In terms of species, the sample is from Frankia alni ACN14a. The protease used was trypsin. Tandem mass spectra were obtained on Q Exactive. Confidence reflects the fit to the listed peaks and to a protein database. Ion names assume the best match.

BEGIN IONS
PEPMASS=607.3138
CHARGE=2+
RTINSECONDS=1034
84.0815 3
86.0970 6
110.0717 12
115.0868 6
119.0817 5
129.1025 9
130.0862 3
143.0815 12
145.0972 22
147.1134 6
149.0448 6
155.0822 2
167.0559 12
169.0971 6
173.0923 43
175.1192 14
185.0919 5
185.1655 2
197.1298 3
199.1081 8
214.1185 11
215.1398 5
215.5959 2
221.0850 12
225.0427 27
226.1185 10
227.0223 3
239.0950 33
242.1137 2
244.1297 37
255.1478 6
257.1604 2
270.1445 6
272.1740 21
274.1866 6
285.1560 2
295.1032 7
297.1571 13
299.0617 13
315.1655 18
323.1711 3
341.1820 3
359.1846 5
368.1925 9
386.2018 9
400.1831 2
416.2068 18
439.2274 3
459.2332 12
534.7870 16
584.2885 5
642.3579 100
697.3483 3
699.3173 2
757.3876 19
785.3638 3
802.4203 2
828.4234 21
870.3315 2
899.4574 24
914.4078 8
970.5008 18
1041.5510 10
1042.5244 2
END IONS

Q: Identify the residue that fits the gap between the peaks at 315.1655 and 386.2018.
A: Gap 71.0363: alanine (A), residue mass 71.0371.

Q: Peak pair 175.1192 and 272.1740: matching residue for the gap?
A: Gap of 97.0548 observed, consistent with residue mass 97.0528 for proline (P).

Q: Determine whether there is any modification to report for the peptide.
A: Modifications to report: none.

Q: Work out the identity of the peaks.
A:
* 175.1192 = y1
* 272.1740 = y2
* 642.3579 = y6
* 757.3876 = y7
* 828.4234 = y8
* 899.4574 = y9
* 970.5008 = y10
* 1041.5510 = y11
* 173.0923 = b2
* 244.1297 = b3
* 315.1655 = b4
* 386.2018 = b5
* 255.1478 = y2-NH3
* 155.0822 = b2-H2O
* 226.1185 = b3-H2O
* 297.1571 = b4-H2O
* 368.1925 = b5-H2O
* 439.2274 = b6-H2O
* 145.0972 = a2
* 115.0868 = AA-CO internal
* 143.0815 = AA internal
* 199.1081 = PT internal
* 214.1185 = AAA internal
* 270.1445 = PTA internal
* 285.1560 = AAAA internal

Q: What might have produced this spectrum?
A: TAAAAADPTATPR [0.99]